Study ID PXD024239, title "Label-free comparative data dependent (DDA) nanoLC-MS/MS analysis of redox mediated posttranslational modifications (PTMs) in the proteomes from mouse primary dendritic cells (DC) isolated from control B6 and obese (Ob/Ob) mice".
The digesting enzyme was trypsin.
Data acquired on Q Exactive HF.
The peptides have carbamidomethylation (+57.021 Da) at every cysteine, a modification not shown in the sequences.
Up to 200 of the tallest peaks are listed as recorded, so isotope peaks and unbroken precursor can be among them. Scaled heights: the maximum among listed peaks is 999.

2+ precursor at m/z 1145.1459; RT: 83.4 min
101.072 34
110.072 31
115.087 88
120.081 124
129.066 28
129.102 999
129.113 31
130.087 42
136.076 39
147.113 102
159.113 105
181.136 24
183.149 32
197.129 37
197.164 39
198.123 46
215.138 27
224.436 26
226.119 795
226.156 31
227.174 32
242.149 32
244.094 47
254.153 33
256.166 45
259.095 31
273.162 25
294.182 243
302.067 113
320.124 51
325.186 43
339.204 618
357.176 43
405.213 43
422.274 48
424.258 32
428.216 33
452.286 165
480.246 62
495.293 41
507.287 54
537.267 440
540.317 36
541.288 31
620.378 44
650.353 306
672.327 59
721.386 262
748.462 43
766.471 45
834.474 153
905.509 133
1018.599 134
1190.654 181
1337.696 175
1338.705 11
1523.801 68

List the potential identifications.
SVKPQILSVFGDIALAIGGEFK
Estimated probability: 99%

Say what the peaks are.
129.102 -> y1-H2O, 226.119 -> int. PQ, 339.204 -> int. PQI, 537.267 -> y5, 650.353 -> y6, 721.386 -> y7, 294.182 -> y2, 1190.654 -> y12, 1337.696 -> y13, 452.286 -> int. PQIL, 834.474 -> y8, 1018.599 -> y10, 905.509 -> y9, 120.081 -> imm(F), 159.113 -> a2, 147.113 -> y1, 1523.801 -> y15, 480.246 -> y4, 320.124 -> int. FGD, 244.094 -> int. GGE, 198.123 -> int. PQ-CO, 256.166 -> int. ALA, 766.471 -> b7, 357.176 -> int. GDIA, 748.462 -> b7-H2O, 405.213 -> y3-H2O, 130.087 -> y1-NH3, 540.317 -> b5, 101.072 -> imm(Q), 242.149 -> int. QI, 227.174 -> int. IL, 226.156 -> int. KP, 1338.705 -> y13 isotope

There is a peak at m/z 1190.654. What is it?
m/z 1190.654 is identified as y12, representing the last 12 residues (GDIALAIGGEFK), charge 1+.

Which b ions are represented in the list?
b5 and b7.

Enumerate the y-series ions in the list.
y1, y2, y4, y5, y6, y7, y8, y9, y10, y12, y13 and y15.